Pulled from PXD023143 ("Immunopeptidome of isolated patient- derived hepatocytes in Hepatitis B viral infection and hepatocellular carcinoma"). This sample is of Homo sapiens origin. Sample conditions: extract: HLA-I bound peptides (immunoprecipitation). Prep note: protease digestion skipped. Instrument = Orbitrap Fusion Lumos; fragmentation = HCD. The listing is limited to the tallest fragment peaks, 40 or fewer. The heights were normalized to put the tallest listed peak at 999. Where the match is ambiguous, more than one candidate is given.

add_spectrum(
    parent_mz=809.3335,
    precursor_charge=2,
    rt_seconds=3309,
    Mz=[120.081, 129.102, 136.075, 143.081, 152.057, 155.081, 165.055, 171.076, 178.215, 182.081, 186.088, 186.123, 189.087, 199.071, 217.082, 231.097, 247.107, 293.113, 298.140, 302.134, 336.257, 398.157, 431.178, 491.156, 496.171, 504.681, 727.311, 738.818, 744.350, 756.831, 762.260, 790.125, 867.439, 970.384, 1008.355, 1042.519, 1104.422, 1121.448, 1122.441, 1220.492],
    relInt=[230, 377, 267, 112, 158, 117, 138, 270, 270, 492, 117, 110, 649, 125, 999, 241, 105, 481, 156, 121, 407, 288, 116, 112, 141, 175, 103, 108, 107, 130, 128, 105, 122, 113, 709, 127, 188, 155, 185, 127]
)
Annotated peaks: y1 +Y = 182.081, y3 +SE = 398.157, b2 +TE = 231.097, b3 +A = 302.134, b4 +E = 431.178, b9 = 1008.355, b10 +L = 1121.448, y2-H2O = 293.113, b7-NH3 = 762.260, b10-NH3 = 1104.422, int. NM(+15.99)ND = 491.156, imm(Y) = 136.075
Candidate: TEAESNM(+15.99)NDLVSEY [0.99]
Molecular formula: C65H100N16O30S
Precursor mass error: +0.8 ppm